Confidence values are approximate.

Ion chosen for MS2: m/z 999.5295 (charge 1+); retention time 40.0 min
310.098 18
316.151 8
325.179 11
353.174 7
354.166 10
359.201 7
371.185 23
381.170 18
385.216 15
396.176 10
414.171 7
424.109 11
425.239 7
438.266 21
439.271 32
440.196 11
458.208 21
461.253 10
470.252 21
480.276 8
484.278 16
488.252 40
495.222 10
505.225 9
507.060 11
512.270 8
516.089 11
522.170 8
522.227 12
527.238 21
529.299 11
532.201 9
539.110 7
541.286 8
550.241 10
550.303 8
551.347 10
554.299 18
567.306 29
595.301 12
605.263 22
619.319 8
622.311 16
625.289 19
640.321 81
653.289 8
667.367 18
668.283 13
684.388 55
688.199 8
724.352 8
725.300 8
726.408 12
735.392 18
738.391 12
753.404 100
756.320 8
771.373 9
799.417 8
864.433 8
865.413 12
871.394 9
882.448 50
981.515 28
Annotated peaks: 488.252 -> y4; 684.388 -> y6; 799.417 -> y7; 316.151 -> b3; 512.270 -> b5; 640.321 -> b6; 753.404 -> b7; 882.448 -> b8; 470.252 -> y4-H2O; 667.367 -> y6-NH3; 622.311 -> b6-H2O; 735.392 -> b7-H2O; 864.433 -> b8-H2O; 865.413 -> b8-NH3; 484.278 -> a5; 981.515 -> p-H2O; 325.179 -> int. PVQ; 353.174 -> int. QLE-H2O; 371.185 -> int. QLE; 438.266 -> int. PVQL; 567.306 -> int. PVQLE
Call: LSDPVQLEV
ID confidence: very strong
Other contenders: n/a
PTMs: none; Molecular formula: C44H74N10O16; Calculated monoisotopic mass: 998.5284 Da; Precursor mass error: -6.2 ppm; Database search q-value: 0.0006; Neutral mass: 998.522 Da; Residues the ladder does not order: L1-S2, P4-V5

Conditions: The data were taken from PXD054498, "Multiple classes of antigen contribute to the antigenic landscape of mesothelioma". Derived from Homo sapiens. The peptides under study were measured in the absence of a protease digestion step. For these measurements the instrument was Bruker Daltonics timsTOF series.